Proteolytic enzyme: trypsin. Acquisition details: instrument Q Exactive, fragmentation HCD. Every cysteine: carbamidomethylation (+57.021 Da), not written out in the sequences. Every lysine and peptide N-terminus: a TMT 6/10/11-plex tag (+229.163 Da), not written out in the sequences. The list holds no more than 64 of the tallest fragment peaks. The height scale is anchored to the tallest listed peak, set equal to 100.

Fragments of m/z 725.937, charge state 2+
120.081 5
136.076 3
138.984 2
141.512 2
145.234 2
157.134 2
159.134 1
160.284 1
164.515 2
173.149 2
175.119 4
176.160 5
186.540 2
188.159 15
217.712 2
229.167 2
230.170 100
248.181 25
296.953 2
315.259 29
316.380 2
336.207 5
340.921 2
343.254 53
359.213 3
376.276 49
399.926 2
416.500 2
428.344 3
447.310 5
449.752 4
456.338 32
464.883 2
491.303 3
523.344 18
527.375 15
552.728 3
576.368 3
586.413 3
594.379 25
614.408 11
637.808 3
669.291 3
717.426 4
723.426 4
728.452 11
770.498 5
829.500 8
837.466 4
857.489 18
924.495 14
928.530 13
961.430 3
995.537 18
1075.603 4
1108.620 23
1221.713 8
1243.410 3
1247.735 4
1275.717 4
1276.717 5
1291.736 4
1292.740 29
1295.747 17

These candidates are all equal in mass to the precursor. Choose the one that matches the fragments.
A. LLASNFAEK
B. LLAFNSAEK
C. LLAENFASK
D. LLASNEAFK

Final answer: D, LLASNEAFK.

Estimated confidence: 99%
Annotated peaks: 120.081 -> Imm-F, 230.170 -> whole tag, 315.259 -> a1, 343.254 -> b1, 376.276 -> y1, 428.344 -> a2, 456.338 -> b2, 523.344 -> y2, 527.375 -> b3, 576.368 -> y3-18, 586.413 -> a4, 594.379 -> y3, 614.408 -> b4, 717.426 -> p-17^2, 723.426 -> y4, 728.452 -> b5, 829.500 -> a6, 837.466 -> y5, 857.489 -> b6, 924.495 -> y6, 928.530 -> b7, 995.537 -> y7, 1075.603 -> b8, 1108.620 -> y8